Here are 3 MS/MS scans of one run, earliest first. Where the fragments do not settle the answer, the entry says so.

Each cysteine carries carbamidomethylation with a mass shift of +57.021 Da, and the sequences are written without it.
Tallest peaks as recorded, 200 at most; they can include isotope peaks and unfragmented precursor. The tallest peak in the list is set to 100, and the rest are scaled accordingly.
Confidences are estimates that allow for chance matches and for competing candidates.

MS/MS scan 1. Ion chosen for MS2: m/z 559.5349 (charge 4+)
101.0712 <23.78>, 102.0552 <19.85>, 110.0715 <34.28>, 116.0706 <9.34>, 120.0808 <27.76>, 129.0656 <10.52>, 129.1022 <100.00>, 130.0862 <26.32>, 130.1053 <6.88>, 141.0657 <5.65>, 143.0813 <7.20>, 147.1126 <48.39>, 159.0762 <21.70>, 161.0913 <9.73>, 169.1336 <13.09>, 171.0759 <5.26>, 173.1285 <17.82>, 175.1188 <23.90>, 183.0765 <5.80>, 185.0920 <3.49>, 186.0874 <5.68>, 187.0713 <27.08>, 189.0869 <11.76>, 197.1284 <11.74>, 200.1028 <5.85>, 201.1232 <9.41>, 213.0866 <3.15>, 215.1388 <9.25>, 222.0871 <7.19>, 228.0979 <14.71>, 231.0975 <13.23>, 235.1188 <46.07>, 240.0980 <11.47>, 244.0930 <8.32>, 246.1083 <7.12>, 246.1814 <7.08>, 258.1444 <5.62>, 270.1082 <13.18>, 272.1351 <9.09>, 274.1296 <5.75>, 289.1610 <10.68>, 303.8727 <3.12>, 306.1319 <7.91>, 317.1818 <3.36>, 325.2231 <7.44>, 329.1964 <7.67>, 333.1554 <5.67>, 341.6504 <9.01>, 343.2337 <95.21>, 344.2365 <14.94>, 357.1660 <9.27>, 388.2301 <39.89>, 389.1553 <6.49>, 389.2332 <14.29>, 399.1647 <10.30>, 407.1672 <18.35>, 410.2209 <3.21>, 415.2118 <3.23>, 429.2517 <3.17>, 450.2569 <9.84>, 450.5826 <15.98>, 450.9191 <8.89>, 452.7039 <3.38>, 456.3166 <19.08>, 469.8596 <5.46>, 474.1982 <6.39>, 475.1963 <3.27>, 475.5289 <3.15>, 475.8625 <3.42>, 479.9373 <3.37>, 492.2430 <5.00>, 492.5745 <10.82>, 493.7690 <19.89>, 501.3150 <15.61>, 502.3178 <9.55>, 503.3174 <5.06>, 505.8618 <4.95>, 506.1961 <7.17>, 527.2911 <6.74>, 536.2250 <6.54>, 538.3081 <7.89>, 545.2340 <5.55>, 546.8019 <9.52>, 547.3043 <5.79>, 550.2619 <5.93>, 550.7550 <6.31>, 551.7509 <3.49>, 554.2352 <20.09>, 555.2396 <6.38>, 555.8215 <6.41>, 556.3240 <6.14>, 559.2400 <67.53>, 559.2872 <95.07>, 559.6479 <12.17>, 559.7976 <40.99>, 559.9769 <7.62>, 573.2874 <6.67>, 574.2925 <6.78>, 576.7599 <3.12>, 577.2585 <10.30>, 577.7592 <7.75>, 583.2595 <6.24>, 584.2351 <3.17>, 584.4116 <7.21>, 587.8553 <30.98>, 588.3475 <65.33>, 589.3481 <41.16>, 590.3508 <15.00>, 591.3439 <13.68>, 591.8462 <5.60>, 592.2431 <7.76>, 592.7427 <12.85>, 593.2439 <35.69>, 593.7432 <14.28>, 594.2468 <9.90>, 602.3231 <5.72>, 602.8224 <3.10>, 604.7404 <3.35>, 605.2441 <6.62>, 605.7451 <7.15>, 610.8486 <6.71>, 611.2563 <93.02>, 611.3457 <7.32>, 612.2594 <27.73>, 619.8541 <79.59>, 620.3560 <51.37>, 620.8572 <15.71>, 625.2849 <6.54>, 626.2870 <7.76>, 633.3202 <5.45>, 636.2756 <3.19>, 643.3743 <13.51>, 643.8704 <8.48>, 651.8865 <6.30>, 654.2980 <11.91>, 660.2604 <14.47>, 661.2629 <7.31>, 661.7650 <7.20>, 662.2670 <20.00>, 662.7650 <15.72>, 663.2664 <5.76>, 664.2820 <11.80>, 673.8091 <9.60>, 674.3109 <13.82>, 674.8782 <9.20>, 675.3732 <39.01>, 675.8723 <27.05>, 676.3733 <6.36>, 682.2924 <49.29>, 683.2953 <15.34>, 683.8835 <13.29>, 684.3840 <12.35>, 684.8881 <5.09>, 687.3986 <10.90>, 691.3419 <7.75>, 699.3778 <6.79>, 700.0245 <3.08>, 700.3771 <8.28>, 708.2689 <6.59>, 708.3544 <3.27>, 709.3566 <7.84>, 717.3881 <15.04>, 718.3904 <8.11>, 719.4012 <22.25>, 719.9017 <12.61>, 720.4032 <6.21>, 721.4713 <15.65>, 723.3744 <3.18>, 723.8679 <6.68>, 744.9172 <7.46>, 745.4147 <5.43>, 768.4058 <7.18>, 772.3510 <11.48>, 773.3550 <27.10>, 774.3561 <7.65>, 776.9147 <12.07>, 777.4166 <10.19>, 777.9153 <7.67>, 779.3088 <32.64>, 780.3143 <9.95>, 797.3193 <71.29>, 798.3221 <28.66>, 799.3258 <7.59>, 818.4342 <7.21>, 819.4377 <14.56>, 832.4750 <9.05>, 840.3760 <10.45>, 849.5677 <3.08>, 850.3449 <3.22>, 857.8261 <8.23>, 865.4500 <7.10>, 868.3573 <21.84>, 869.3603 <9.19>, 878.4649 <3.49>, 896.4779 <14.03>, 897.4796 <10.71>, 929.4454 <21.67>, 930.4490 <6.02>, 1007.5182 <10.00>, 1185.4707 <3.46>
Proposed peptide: HPGDFGADAQGAMTKALELFR with an M+3 precursor (65%)
Peak identities: 101.0712 is immonium Q; 102.0552 is immonium E; 110.0715 is immonium H; 120.0808 is immonium F; 175.1188 is y1; 235.1188 is b2; 244.0930 is int GAD; 270.1082 is int PGD; 274.1296 is b3-H2O; 306.1319 is b6(2+); 341.6504 is b7(2+); 389.1553 is b4-H2O; 399.1647 is b8(2+); 407.1672 is b4; 474.1982 is int PGDFG; 536.2250 is b5-H2O; 545.2340 is int PGDFGA; 554.2352 is b5; 555.2396 is b5 M+1; 583.2595 is a6; 593.2439 is b6-H2O; 594.2468 is b6-H2O M+1; 611.2563 is b6; 612.2594 is b6 M+1; 654.2980 is a7; 664.2820 is b7-H2O; 682.2924 is b7; 683.2953 is b7 M+1; 779.3088 is b8-H2O; 780.3143 is b8-H2O M+1; 797.3193 is b8; 798.3221 is b8 M+1; 799.3258 is b8 M+2; 850.3449 is b9-H2O; 868.3573 is b9; 869.3603 is b9 M+1

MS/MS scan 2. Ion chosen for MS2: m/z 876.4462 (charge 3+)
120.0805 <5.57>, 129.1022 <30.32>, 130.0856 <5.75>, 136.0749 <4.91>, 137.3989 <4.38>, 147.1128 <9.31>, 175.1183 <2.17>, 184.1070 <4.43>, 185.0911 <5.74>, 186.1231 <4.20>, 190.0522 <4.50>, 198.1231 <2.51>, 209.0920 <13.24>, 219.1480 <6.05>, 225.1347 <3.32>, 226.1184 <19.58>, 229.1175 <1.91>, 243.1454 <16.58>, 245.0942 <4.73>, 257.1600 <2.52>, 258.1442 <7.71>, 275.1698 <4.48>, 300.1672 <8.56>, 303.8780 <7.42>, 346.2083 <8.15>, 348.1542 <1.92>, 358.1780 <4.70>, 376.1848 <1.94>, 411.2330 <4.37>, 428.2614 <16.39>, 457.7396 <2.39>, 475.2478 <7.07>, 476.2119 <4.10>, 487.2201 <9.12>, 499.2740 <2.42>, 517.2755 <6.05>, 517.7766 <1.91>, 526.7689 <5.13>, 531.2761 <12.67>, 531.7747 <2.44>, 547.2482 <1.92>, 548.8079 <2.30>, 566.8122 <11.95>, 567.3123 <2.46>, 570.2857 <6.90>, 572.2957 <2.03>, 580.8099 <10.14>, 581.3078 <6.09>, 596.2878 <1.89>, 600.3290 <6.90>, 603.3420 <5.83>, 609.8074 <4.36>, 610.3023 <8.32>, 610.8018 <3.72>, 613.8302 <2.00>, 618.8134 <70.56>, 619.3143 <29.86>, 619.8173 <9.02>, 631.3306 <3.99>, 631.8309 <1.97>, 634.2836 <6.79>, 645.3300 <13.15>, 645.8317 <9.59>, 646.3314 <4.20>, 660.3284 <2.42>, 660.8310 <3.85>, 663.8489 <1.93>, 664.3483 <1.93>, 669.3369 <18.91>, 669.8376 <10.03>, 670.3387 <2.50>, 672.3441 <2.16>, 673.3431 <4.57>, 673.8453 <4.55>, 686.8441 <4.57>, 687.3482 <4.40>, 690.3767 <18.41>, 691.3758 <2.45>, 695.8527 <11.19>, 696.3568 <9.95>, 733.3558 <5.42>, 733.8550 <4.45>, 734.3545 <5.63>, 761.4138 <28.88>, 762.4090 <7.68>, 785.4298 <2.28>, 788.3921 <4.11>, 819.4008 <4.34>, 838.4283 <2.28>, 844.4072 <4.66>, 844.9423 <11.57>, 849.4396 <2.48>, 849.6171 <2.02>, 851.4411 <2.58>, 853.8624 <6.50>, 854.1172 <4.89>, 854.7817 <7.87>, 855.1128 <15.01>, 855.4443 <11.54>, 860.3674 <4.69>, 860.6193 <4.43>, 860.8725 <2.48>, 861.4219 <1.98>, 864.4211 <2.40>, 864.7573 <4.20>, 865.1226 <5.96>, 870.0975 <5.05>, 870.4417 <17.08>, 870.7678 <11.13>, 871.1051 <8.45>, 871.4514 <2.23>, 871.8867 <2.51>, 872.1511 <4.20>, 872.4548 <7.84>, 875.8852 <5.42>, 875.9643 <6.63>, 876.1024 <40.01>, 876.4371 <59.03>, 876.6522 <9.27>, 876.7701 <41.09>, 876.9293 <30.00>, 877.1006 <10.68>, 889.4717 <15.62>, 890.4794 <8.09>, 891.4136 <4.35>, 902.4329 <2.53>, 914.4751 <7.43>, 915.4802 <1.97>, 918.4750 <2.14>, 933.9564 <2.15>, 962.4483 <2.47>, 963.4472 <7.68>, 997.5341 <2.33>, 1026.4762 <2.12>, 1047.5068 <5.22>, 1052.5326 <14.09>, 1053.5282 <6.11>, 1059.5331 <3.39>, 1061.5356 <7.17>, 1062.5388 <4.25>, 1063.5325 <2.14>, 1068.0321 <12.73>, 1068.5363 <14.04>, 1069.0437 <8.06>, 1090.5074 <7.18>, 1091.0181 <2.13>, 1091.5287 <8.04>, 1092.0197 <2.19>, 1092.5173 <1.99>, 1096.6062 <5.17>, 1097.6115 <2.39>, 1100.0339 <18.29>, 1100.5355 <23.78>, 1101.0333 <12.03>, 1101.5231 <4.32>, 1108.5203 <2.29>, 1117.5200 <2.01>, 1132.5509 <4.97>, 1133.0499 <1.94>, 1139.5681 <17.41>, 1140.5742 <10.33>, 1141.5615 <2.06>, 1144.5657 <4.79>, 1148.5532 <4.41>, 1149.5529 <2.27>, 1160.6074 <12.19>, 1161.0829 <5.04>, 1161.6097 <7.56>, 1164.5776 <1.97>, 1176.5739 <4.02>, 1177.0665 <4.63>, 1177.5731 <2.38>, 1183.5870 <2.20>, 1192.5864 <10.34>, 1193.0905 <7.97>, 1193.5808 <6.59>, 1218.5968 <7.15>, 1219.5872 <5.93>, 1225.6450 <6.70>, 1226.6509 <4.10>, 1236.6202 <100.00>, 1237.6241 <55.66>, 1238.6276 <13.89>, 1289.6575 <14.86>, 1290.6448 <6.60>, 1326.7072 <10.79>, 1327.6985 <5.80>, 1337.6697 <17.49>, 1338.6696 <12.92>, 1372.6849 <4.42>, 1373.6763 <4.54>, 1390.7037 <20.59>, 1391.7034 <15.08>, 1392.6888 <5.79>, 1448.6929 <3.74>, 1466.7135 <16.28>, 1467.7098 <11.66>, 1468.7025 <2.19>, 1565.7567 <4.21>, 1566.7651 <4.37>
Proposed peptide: NKGKPM[Oxidation]LEFVETPSYQASKEAQK with an M+1 precursor (95%)
Peak identities: 120.0805 is immonium F; 129.1022 is y1-H2O; 130.0856 is y1-NH3; 136.0749 is immonium Y; 147.1128 is y1; 185.0911 is int PS; 186.1231 is int KG; 225.1347 is b2-H2O; 226.1184 is b2-NH3; 229.1175 is int VE; 243.1454 is b2; 245.0942 is int PM[Oxidation]; 257.1600 is y2-H2O; 258.1442 is y2-NH3; 275.1698 is y2; 300.1672 is b3; 346.2083 is y3; 348.1542 is int PSY; 358.1780 is int PM[Oxidation]L; 376.1848 is int EFV; 411.2330 is b4-NH3; 428.2614 is b4; 457.7396 is b8(2+); 475.2478 is y4; 476.2119 is int PSYQ; 487.2201 is int PM[Oxidation]LE; 526.7689 is y9(2+); 531.2761 is b9(2+); 531.7747 is b9(2+) M+1; 547.2482 is int PSYQA; 570.2857 is y10(2+); 572.2957 is b10-NH3(2+); 580.8099 is b10(2+); 581.3078 is b10(2+) M+1; 603.3420 is y5; 609.8074 is y11-H2O(2+); 610.3023 is y11-NH3(2+); 610.8018 is y11-NH3(2+) M+1; 618.8134 is y11(2+); 619.3143 is y11(2+) M+1; 619.8173 is y11(2+) M+2; 634.2836 is int PSYQAS; 645.3300 is b11(2+); 645.8317 is b11(2+) M+1; 646.3314 is b11(2+) M+2; 660.3284 is y12-H2O(2+); 660.8310 is y12-NH3(2+); 669.3369 is y12(2+); 669.8376 is y12(2+) M+1; 670.3387 is y12(2+) M+2; 672.3441 is b6; 673.3431 is y6-NH3; 686.8441 is b12-H2O(2+); 687.3482 is b12-H2O(2+) M+1; 690.3767 is y6; 691.3758 is y6 M+1; 695.8527 is b12(2+); 696.3568 is b12(2+) M+1; 733.3558 is int PM[Oxidation]LEFV; 734.3545 is int PM[Oxidation]LEFV M+1; 761.4138 is y7; 785.4298 is b7; 854.7817 is precursor-CH4SO(3+); 855.1128 is precursor-CH4SO(3+) M+1; 855.4443 is precursor-CH4SO(3+) M+2; 870.0975 is precursor-H2O(3+); 870.4417 is precursor-NH3(3+); 872.4548 is y8-NH3; 889.4717 is y8; 890.4794 is y8 M+1; 914.4751 is b8; 915.4802 is b8 M+1; 1052.5326 is y9; 1053.5282 is y9 M+1; 1061.5356 is b9; 1062.5388 is b9 M+1; 1068.0321 is b19-NH3(2+); 1068.5363 is b19-NH3(2+) M+1; 1069.0437 is b19-NH3(2+) M+2; 1091.5287 is y19-NH3(2+); 1096.6062 is b10-CH4SO; 1097.6115 is b10-CH4SO M+1; 1100.0339 is y19(2+); 1100.5355 is y19(2+) M+1; 1101.0333 is y19(2+) M+2; 1132.5509 is b20-NH3(2+); 1133.0499 is b20-NH3(2+) M+1; 1139.5681 is y10; 1140.5742 is y10 M+1; 1160.6074 is b10; 1161.6097 is b10 M+1; 1176.5739 is b21(2+); 1177.0665 is b21(2+) M+1; 1177.5731 is b21(2+) M+2; 1183.5870 is y21-H2O(2+); 1192.5864 is y21(2+); 1193.0905 is y21(2+) M+1; 1218.5968 is y11-H2O; 1236.6202 is y11; 1237.6241 is y11 M+1; 1238.6276 is y11 M+2; 1289.6575 is b11; 1326.7072 is b12-CH4SO; 1337.6697 is y12; 1338.6696 is y12 M+1; 1372.6849 is b12-H2O; 1373.6763 is b12-NH3; 1390.7037 is b12; 1391.7034 is b12 M+1; 1448.6929 is y13-H2O; 1466.7135 is y13; 1467.7098 is y13 M+1; 1468.7025 is y13 M+2; 1565.7567 is y14; 1566.7651 is y14 M+1

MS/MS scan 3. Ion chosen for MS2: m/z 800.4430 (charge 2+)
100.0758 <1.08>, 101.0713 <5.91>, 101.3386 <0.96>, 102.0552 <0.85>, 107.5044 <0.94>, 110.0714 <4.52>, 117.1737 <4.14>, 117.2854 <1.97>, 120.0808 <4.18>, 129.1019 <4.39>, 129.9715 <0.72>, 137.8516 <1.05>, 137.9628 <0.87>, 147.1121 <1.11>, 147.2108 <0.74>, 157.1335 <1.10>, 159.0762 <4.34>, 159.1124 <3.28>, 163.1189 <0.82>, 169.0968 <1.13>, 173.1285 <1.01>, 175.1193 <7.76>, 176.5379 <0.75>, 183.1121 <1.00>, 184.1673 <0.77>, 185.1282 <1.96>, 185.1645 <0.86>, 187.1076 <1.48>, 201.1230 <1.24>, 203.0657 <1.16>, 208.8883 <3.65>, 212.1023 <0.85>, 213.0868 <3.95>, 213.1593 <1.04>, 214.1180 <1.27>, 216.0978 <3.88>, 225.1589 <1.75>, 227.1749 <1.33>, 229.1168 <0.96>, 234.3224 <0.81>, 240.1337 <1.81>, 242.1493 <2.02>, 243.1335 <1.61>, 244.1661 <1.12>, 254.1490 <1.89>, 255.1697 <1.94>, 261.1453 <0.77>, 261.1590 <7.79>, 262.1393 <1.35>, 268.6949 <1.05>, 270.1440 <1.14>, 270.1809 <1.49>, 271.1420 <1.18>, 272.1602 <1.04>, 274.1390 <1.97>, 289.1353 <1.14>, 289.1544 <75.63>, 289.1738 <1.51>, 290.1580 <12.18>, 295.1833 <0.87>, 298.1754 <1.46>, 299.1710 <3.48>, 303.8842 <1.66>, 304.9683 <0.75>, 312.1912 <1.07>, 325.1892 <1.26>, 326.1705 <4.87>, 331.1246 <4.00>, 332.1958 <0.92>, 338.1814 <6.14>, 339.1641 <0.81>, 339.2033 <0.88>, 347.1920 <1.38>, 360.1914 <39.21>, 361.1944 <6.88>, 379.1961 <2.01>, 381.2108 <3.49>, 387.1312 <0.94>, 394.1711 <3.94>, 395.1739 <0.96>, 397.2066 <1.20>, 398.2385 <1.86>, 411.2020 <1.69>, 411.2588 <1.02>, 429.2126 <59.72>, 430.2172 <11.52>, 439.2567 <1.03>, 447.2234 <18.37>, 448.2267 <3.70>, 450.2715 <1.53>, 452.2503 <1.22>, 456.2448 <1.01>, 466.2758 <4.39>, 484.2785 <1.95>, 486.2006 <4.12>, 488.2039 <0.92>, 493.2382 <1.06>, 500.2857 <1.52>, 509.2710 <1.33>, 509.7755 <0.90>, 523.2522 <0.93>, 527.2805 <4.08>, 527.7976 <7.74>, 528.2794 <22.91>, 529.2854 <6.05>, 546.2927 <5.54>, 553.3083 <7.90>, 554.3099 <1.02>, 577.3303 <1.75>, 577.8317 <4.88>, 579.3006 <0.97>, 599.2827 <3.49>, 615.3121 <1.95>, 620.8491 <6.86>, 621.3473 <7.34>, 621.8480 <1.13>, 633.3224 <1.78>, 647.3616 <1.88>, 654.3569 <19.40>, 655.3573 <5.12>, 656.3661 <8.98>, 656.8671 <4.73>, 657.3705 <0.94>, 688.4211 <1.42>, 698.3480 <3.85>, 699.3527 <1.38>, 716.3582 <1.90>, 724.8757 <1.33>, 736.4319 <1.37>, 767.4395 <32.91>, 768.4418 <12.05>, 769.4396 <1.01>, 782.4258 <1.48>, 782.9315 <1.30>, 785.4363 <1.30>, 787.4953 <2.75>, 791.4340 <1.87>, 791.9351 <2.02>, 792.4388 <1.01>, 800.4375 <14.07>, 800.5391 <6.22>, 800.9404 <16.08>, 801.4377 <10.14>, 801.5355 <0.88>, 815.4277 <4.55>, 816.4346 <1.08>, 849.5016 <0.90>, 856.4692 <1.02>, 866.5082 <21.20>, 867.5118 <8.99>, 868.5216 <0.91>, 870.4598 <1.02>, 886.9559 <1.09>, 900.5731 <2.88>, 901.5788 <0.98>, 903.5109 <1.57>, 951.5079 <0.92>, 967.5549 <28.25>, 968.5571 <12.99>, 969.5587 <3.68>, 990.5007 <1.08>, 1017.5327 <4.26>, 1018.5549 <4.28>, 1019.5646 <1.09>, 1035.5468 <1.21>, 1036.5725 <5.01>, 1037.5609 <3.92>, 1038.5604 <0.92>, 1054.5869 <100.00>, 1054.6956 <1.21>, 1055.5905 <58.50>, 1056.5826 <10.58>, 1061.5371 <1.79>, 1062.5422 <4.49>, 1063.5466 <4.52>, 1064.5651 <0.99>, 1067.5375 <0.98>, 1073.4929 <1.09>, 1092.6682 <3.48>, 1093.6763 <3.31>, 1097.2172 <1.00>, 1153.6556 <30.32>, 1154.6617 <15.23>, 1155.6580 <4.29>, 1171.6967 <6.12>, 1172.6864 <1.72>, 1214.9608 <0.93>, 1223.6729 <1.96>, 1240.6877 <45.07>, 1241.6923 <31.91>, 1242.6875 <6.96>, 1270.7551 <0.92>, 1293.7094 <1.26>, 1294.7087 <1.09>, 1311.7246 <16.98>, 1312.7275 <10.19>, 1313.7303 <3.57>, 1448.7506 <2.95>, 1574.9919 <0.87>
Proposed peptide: [Formyl]-FLASVSTVLTSKYR (85%)
Peak identities: 120.0808 is immonium F; 157.1335 is int LA-CO; 159.0762 is int AS; 159.1124 is int SV-CO; 169.0968 is int SV-H2O; 173.1285 is int TV-CO; 175.1193 is y1; 183.1121 is int TV-H2O; 185.1282 is int LA; 185.1645 is int VL-CO; 187.1076 is int SV; 201.1230 is int TV; 213.1593 is int VL; 254.1490 is int LAS-H2O; 261.1590 is a2; 271.1420 is b2-H2O; 272.1602 is int LAS; 274.1390 is int SVS; 289.1544 is b2; 290.1580 is b2 M+1; 332.1958 is a3; 338.1814 is y2; 360.1914 is b3; 361.1944 is b3 M+1; 379.1961 is int SKY; 429.2126 is b4-H2O; 430.2172 is b4-H2O M+1; 447.2234 is b4; 448.2267 is b4 M+1; 466.2758 is y3; 484.2785 is y8(2+); 527.7976 is y9(2+); 528.2794 is b5-H2O; 529.2854 is b5-H2O M+1; 546.2927 is b5; 553.3083 is y4; 554.3099 is y4 M+1; 577.3303 is y10(2+); 615.3121 is b6-H2O; 620.8491 is y11(2+); 621.3473 is y11(2+) M+1; 621.8480 is y11(2+) M+2; 633.3224 is b6; 647.3616 is y12-H2O(2+); 654.3569 is y5; 655.3573 is y5 M+1; 656.3661 is y12(2+); 656.8671 is y12(2+) M+1; 657.3705 is y12(2+) M+2; 716.3582 is b7-H2O; 767.4395 is y6; 768.4418 is y6 M+1; 769.4396 is y6 M+2; 791.4340 is precursor-H2O(2+); 791.9351 is precursor-H2O(2+) M+1; 792.4388 is precursor-H2O(2+) M+2; 800.4375 is precursor(2+); 800.9404 is precursor(2+) M+1; 801.4377 is precursor(2+) M+2; 815.4277 is b8-H2O; 816.4346 is b8-H2O M+1; 866.5082 is y7; 867.5118 is y7 M+1; 868.5216 is y7 M+2; 967.5549 is y8; 968.5571 is y8 M+1; 969.5587 is y8 M+2; 1036.5725 is y9-H2O; 1037.5609 is y9-NH3; 1038.5604 is y9-NH3 M+1; 1054.5869 is y9; 1055.5905 is y9 M+1; 1153.6556 is y10; 1154.6617 is y10 M+1; 1155.6580 is y10 M+2; 1240.6877 is y11; 1241.6923 is y11 M+1; 1242.6875 is y11 M+2; 1293.7094 is y12-H2O; 1294.7087 is y12-H2O M+1; 1311.7246 is y12; 1312.7275 is y12 M+1; 1313.7303 is y12 M+2

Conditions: The sample material stems from Homo sapiens. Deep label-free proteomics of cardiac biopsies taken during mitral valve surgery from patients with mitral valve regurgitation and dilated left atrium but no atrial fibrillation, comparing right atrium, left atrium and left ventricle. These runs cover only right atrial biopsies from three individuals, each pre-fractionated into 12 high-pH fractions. The sample: material: right atrium biopsy; clinical group: mitral valve regurgitation; fraction: 8. Protease for the digest: trypsin. Acquisition details: instrument Q Exactive, fragmentation HCD.